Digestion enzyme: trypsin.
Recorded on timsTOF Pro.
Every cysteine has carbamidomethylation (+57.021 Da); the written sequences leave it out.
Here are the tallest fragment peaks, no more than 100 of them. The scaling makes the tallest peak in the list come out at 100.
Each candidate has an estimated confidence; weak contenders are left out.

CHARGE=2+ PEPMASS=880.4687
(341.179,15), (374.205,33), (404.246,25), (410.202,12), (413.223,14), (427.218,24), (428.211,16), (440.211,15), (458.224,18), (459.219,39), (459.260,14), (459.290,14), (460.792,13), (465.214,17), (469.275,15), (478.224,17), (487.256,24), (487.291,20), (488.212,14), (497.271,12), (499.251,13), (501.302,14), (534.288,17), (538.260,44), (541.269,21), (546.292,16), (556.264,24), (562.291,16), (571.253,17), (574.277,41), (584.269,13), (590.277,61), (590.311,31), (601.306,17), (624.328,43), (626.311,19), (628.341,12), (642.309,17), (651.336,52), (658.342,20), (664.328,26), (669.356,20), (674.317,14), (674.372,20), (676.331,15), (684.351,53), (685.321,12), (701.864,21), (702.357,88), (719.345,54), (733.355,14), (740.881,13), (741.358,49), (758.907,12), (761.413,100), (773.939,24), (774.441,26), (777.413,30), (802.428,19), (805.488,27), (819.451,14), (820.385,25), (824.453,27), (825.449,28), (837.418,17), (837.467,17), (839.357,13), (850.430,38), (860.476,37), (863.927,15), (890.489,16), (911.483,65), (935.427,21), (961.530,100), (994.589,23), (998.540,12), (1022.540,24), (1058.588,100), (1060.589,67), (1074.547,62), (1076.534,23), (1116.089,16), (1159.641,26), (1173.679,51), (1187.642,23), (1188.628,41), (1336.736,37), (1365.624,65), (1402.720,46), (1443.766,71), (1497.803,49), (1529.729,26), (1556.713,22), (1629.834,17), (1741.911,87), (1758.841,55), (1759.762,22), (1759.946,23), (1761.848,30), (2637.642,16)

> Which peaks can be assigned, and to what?
int(LENT)	458.224
a4	459.260
b4	487.256
b5-NH3	584.269
b5	601.306
y11-H2O++	628.341
y5	664.328
b6-H2O	684.351
b6-NH3	685.321
y12++	701.864
b6	702.357
y6	777.413
y7	890.489
y8	961.530
y9-CH4SO	994.589
y9	1058.588
y10	1159.641
y12	1402.720
y13-H2O	1497.803

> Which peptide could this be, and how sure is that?
#1 MLLENTPALIEM[Oxidation]QIK | almost certain
Probable co-eluting peptide: GSTLSQIYSSLGYSGLK/2 at m/z 880.96, with b6 574.277, y8 824.453, b8 850.430, y9 911.483, y10 1074.547